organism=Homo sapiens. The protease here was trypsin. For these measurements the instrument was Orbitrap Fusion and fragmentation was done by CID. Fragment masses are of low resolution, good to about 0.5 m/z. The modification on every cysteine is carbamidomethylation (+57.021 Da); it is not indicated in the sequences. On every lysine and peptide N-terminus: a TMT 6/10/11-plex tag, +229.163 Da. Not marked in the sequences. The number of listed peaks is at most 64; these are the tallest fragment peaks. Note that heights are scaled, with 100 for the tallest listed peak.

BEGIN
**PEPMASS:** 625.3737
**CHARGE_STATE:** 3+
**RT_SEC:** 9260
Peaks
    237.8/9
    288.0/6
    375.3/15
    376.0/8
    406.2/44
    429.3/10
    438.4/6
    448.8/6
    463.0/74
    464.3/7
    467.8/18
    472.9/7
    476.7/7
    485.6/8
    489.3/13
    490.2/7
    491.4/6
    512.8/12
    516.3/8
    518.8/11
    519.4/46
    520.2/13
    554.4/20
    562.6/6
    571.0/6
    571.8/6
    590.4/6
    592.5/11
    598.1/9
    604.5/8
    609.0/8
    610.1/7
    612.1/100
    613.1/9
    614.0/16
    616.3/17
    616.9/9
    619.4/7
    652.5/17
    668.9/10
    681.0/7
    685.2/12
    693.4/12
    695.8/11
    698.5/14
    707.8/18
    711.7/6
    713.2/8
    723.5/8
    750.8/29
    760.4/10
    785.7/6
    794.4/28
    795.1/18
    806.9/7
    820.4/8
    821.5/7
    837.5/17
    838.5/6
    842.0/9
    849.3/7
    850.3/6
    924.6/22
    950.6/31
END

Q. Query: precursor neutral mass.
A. 1873.099 Da, found by subtracting 1.00728 from the m/z and multiplying the difference by 3.

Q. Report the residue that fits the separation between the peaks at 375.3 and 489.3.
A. Between the peaks lies a gap of 114.0, matching asparagine (N), for which the residue mass is 114.0.

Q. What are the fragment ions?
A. 375.3 -> y3 +SIR, 489.3 -> y4 +N, 652.5 -> y5 +Y, 723.5 -> y6 +A, 837.5 -> y7 +N, 950.6 -> y8 +I, 698.5 -> b4, 924.6 -> b6 +LI, 463.0 -> b6++, 519.4 -> b7++ +I, 612.1 -> b9++ +NA, 693.4 -> b10++ +Y, 750.8 -> b11++ +N, 820.4 -> y7-NH3, 429.3 -> a2, 838.5 -> y7 M+1

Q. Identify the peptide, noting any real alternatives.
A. NIIQLIINAYNSIR - near certain, 99%

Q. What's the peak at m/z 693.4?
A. Assignment for m/z 693.4: b10++, i.e. the first 10 residues (NIIQLIINAY), charge 2+.

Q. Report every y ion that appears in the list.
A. y3, y4, y5, y6, y7 and y8.